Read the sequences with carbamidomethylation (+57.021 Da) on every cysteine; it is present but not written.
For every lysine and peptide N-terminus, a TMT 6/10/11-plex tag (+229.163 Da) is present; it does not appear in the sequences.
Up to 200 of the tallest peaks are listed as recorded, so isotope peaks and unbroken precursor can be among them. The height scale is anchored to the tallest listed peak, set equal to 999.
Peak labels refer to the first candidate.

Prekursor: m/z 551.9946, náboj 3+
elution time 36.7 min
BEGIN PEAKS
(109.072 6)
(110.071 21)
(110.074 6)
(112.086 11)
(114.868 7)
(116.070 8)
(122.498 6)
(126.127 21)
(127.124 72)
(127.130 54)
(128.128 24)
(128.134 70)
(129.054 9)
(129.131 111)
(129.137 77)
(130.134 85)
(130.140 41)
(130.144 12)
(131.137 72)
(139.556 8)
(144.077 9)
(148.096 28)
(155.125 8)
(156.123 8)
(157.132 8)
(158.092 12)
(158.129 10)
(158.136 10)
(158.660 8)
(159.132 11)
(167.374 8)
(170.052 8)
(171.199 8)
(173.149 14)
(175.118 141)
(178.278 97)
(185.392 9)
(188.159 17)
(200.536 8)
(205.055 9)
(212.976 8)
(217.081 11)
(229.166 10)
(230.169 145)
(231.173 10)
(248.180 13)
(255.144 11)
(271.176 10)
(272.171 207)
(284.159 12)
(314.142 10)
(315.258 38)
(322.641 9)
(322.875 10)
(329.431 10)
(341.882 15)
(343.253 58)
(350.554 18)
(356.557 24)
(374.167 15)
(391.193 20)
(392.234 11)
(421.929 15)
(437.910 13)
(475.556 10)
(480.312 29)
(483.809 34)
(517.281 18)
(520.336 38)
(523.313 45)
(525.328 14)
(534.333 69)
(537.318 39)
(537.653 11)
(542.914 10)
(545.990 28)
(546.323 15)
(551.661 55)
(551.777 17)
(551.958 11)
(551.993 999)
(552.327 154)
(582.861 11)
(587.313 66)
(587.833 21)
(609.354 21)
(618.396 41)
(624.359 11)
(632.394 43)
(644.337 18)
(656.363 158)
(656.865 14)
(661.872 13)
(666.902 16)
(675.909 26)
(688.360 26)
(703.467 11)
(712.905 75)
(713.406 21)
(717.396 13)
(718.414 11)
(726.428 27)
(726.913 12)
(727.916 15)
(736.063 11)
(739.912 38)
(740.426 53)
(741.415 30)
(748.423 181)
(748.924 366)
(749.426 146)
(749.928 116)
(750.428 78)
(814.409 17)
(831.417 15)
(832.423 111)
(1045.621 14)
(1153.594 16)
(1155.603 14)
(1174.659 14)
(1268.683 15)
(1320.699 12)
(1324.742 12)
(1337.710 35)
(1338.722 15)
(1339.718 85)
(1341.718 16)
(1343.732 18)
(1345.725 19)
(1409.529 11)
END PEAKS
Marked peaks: immonium H = 110.071 | immonium R-17 = 112.086 | tag reporter = 126.127 | tag reporter = 127.124 | tag reporter = 127.130 | tag reporter = 128.128 | tag reporter = 128.134 | tag reporter = 129.131 | tag reporter = 129.137 | tag reporter = 130.134 | tag reporter = 130.140 | tag reporter = 130.144 | tag reporter = 131.137 | y1-17 = 158.092 | y1 = 175.118 | intact tag = 230.169 | intact tag 13C = 231.173 | int PVS = 284.159 | a1 = 315.258 | b1 = 343.253 | y3-17 = 374.167 | y3 = 391.193 | y9^3 = 437.910 | b2 = 480.312 | b4^2 = 483.809 | y7^2 = 523.313 | b5-18^2 = 525.328 | b5^2 = 534.333 | precursor-18^3 = 545.990 | precursor-18^3 13C = 546.323 | precursor^3 = 551.993 | precursor^3 13C = 552.327 | b6^2 = 582.861 | y5 = 587.313 | y8^2 = 587.833 | b3 = 609.354 | b7^2 = 632.394 | y9^2 = 656.363 | y9^2 13C = 656.865 | b8-18^2 = 666.902 | b8^2 = 675.909 | y6 = 688.360 | b9^2 = 740.426 | y7 = 1045.621 | y8 = 1174.659
Sequence: LHEKTPVSER (99%)
Mods: only the fixed ones | Chemical formula: C67[13C]8H126N18[15N]2O21 | Calculated monoisotopic mass: 1652.9615 Da | Precursor error: +0.3 ppm | Matched intensity: 54% | Measured neutral mass: 1652.962 Da | Specificity: one end was not made by the enzyme | Residues whose order the peaks leave open: none

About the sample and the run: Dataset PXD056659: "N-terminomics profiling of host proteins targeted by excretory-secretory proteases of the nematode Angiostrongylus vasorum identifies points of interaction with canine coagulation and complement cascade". Species in the dataset: Canis lupus familiaris and Angiostrongylus vasorum. Enzyme used for proteolysis: trypsin. Fragmentation: HCD; instrument: Orbitrap Fusion Lumos.